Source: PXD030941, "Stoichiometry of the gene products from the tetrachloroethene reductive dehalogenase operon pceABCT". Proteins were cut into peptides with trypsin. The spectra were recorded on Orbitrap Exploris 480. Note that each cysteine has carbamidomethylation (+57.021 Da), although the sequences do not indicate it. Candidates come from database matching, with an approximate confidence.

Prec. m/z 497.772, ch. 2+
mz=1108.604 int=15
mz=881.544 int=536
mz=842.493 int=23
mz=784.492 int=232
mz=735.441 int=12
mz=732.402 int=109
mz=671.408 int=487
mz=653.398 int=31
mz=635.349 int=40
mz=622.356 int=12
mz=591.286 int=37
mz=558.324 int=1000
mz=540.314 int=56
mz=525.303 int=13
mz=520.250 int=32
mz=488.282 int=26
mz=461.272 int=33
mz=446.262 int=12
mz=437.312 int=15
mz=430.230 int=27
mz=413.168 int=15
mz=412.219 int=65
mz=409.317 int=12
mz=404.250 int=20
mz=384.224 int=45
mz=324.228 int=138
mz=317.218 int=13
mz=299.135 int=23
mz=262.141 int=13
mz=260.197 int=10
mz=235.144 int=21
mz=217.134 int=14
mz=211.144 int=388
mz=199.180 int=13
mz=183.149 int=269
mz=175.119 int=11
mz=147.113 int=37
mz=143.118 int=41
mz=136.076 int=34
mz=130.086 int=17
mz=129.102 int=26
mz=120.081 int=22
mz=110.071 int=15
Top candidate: VYPFLEAR
ID confidence: probable
Close rivals: -
Modified residues: none
Elemental formula: C48H71N11O12
Matched intensity: 7%
Cleavages seen: 4 of 7
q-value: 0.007
Neutral mass: 993.529 Da
Fragment ions: 120.081 immonium F, 136.076 immonium Y, 175.119 y1, 235.144 a2, 488.282 y4, 635.349 y5, 732.402 y6